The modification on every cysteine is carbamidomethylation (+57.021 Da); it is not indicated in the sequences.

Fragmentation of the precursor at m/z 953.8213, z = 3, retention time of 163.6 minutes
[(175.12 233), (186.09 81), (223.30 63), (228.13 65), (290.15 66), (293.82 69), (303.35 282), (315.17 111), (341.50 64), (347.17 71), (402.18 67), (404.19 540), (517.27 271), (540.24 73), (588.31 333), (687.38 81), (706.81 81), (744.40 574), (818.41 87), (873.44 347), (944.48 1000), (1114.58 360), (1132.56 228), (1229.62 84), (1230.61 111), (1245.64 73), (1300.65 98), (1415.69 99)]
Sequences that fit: {"SGGLFNELSNIISINADGIAEGVAIGGDR": 0.99}
Modifications: none
Mass error: +0.4 ppm
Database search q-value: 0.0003
Observed mass: 2858.442 Da
Residues whose order the peaks leave open: S1-L4, F5-L8, S9-I11, S13-N15, G18-I19
Identified fragments: y1 at 175.12; internal NA at 186.09; internal NI at 228.13; y2 at 290.15; b4 at 315.17; y3 at 347.17; y4 at 404.19; y5 at 517.27; y6 at 588.31; y7 at 687.38; y8 at 744.40; b8 at 818.41; y9 at 873.44; y10 at 944.48; y12 at 1114.58; b11 at 1132.56; y13 at 1229.62; b12 at 1245.64; y14 at 1300.65

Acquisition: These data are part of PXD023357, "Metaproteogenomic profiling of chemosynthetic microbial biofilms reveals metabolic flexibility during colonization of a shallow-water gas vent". Sample details: organism: microbial mat metagenome (Epsilon- and Gammaproteobacteria); material: filamentous microbial biofilm; setting: shallow-water marine gas vent, about 3 m depth; extract: total protein, Laemmli buffer and urea, in-gel trypsin digest; method: label-free nanoLC-MS/MS, C18, Q Exactive HF, data-dependent acquisition. Proteolysis: trypsin.